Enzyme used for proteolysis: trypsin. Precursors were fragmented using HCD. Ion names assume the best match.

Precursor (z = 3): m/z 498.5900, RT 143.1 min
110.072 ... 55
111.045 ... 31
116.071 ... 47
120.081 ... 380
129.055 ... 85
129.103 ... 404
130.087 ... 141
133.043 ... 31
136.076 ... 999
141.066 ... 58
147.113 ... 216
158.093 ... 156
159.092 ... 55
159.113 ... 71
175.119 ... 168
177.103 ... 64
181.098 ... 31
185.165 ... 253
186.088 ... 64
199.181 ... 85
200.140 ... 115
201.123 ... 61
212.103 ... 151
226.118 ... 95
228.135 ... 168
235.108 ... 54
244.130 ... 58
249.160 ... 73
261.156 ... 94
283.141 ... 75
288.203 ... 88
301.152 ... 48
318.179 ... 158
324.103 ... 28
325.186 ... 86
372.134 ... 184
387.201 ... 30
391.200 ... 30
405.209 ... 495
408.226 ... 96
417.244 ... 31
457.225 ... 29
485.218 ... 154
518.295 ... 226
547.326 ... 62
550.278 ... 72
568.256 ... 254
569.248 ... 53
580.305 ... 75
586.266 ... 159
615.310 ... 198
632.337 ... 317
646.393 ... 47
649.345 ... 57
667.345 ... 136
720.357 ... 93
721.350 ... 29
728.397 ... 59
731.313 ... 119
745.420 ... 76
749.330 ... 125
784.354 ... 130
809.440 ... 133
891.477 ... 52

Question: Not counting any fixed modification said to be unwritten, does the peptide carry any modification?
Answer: Yes, the peptide is modified: carbamidomethylation on C1.

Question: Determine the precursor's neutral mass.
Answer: (m/z − 1.00728) × 3 = 1492.748 Da.

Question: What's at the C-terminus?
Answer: Lysine, written K.

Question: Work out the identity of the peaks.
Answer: y1 +K 147.11 | y2 +N 261.16 | y3 +G 318.18 | y4 +S 405.21 | y5 +L 518.30 | y6 +N 632.34 | y7 +L 745.42 | b3 +C[Carbamidomethyl]PN 372.13 | b4 +L 485.22 | b5 +T 586.27 | b6 +Y 749.33 | y1-H2O 129.10 | y1-NH3 130.09 | y2-NH3 244.13 | y3-NH3 301.15 | y4-H2O 387.20 | y6-NH3 615.31 | y7-NH3 728.40 | b5-H2O 568.26 | b6-H2O 731.31 | a1 133.04 | a4 457.23 | NL-CO internal 200.14 | LS internal 201.12 | PN internal 212.10 | NL internal 228.14 | PNL internal 325.19 | YLN internal 391.20 | immonium Y 136.08

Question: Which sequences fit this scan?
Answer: C[Carbamidomethyl]PNLTYLNLSGNK (90%)

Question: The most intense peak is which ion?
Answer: The ion immonium Y accounts for m/z 136.076: the immonium ion of tyrosine.